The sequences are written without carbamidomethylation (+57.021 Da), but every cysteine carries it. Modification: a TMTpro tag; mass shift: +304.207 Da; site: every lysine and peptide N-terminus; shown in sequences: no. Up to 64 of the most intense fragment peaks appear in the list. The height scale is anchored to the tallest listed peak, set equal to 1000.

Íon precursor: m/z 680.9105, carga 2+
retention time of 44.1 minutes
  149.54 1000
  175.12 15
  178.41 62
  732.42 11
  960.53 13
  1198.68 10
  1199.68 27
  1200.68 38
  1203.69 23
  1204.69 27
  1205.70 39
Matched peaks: 175.12 -> y1 +R | 732.42 -> b4 | 960.53 -> b6 +VE
Sequences that fit:
#1 GQLEVEIIR 90%
Modified residues: only the fixed ones | Chemical formula: C54[13C]7H106N14[15N]2O18 | Calculated monoisotopic mass: 1359.8047 Da | Precursor error: +1.3 ppm | Explained intensity: 3% | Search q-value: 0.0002 | Order not shown by the fragments: G1-E4, V5-E6

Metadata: Material from Homo sapiens was analysed. Digested with trypsin. The peptide ions were fragmented by HCD; the mass spectrometer was Orbitrap Fusion Lumos.